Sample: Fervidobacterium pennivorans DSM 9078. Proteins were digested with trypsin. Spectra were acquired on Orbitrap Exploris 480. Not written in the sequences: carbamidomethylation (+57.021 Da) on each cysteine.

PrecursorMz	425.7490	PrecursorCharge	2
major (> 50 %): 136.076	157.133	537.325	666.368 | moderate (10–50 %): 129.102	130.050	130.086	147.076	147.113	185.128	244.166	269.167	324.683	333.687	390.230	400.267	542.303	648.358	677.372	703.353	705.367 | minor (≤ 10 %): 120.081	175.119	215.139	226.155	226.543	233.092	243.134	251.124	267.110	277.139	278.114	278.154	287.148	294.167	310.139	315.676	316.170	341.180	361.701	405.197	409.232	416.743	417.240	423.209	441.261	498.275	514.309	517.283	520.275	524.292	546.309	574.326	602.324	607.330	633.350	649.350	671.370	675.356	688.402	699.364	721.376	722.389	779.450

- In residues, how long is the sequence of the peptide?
  Length: 7 residues.

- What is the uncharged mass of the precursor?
  Mass (neutral) 849.483 Da, computed as (m/z − 1.00728) × 2.

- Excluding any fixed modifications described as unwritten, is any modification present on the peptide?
  No.

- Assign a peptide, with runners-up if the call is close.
  ALEHRPK
Certainty: 0.99
Alternatives: none

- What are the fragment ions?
  129.102,y1-H2O
130.086,y1-NH3
147.113,y1
157.133,a2
185.128,b2
215.139,int. LE-CO
226.155,y2-H2O
243.134,int. LE
244.166,y2
267.110,int. EH
269.167,y4^2
294.167,int. HR
324.683,y5-H2O^2
333.687,y5^2
390.230,y6^2
400.267,y3
405.197,int. EHR-H2O
416.743,p-H2O^2
423.209,int. EHR
537.325,y4
607.330,b5
648.358,y5-H2O
666.368,y5
779.450,y6

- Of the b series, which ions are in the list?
  b2 and b5.